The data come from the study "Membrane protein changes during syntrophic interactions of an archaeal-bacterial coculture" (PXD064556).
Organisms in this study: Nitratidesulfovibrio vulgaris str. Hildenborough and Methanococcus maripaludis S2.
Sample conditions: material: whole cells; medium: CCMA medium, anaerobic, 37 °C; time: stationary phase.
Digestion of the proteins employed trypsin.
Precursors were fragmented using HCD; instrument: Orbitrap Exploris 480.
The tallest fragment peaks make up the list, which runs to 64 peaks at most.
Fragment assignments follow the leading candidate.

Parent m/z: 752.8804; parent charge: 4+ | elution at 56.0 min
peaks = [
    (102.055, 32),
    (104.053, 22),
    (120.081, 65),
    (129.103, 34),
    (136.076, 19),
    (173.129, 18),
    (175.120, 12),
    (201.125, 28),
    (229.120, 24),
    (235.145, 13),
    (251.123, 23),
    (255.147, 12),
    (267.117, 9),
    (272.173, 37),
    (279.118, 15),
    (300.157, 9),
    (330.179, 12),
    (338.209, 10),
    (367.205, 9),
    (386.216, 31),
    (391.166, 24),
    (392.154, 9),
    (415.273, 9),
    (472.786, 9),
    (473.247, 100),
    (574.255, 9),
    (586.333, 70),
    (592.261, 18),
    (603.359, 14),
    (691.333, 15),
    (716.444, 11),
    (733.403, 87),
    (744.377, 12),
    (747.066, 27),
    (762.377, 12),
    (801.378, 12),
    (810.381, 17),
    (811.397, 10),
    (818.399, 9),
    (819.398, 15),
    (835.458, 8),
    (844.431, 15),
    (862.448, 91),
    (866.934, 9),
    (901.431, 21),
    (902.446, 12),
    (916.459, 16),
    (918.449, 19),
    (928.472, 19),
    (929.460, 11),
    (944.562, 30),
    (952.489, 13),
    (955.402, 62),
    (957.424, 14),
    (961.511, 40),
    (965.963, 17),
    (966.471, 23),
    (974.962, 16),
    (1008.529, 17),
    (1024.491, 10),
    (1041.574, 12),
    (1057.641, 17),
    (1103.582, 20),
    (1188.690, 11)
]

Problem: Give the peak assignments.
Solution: 175.120: y1, 272.173: y2, 386.216: y3, 473.247: y4, 586.333: y5, 733.403: y6, 367.205: y6²⁺, 862.448: y7, 961.511: y8, 201.125: b2, 592.261: b5, 691.333: b6, 762.377: b7, 819.398: b8, 918.449: b9, 810.381: b15²⁺, 866.934: b16²⁺, 974.962: b18²⁺, 1024.491: b19²⁺, 255.147: y2-NH3, 844.431: y7-H2O, 330.179: b3-H2O, 574.255: b5-H2O, 801.378: b8-H2O, 901.431: b17-H2O²⁺, 965.963: b18-H2O²⁺, 173.129: a2, 229.120: int. EV, 102.055: E immonium, 120.081: F immonium, 966.471: b18-H2O²⁺+i

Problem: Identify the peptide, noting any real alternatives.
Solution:
1. VTFEDVAGVDEAKEELSEVVEFLSNPR (0.99)

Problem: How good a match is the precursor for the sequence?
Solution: A theoretical m/z of 752.8738 puts the error at +8.7 ppm.

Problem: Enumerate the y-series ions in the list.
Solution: y1, y2, y3, y4, y5, y6, y7 and y8.